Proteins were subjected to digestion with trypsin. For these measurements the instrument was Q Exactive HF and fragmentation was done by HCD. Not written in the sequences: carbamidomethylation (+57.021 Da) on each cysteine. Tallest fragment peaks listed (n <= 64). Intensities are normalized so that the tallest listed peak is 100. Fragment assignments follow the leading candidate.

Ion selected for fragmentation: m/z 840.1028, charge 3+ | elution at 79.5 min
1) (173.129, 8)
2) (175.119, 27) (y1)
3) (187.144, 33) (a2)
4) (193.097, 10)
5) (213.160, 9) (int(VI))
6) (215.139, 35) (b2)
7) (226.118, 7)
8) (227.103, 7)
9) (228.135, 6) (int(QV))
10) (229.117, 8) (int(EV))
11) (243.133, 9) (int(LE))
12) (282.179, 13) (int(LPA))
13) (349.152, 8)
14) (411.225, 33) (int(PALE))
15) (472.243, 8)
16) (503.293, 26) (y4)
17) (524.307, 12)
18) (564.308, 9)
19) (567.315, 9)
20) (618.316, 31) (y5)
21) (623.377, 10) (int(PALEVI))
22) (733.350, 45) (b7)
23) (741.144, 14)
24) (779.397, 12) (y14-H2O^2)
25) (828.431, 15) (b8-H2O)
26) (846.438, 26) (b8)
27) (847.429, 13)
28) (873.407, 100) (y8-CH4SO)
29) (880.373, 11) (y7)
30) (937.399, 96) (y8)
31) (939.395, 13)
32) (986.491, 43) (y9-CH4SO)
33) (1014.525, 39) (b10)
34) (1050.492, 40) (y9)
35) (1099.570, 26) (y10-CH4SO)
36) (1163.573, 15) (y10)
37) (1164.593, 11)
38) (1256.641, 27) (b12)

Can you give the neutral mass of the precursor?
It is 2517.287 Da, since (m/z − 1.00728) × 3 gives that value.

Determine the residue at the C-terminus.
It is arginine (R).

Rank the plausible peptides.
* TLSNM(ox)GILPALEVILGM(ox)DDTQVR	firm, 99%

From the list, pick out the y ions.
y1, y4, y5, y7, y8, y9 and y10.

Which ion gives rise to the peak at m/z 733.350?
m/z 733.350 is due to b7, that is, the first 7 residues (TLSNMGI), charge 1+.

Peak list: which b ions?
b2, b7, b8, b10 and b12.